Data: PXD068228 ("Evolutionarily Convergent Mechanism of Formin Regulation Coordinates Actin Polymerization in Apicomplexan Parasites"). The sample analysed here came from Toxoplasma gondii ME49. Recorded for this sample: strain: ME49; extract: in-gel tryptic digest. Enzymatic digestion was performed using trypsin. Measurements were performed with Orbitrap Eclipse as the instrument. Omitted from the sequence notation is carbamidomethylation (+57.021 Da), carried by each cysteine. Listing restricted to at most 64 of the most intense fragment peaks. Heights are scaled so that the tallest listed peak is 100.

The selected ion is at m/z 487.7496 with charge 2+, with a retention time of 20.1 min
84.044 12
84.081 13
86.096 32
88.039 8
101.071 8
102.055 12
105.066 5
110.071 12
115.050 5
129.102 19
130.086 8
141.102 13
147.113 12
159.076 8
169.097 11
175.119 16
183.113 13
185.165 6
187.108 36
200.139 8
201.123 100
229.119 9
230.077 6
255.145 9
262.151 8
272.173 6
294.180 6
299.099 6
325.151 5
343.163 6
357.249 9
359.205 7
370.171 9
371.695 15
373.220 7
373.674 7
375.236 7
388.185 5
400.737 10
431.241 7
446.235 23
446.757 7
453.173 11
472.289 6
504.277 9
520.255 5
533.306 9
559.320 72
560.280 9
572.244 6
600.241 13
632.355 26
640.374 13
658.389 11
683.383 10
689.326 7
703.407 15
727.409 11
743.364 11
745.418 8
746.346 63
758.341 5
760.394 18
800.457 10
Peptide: GGDSVLSSPR
Posterior probability: 99%
Modified residues: none; Molecular formula: C39H67N13O16; Theoretical neutral mass: 973.4829 Da; Precursor error: +1.8 ppm; Cleavages seen: 8 of 9; Protein: PHD-finger domain-containing protein (TGME49_234900, S8EZZ6); Species: Toxoplasma gondii
Interpreted peaks:
86.096: immonium L/I
88.039: immonium D
115.050: b2
175.119: y1
230.077: b3
255.145: y2-NH3
272.173: y2
299.099: b4-H2O
359.205: y3
446.235: y4
559.320: y5
640.374: y6-H2O
658.389: y6
727.409: y7-H2O
745.418: y7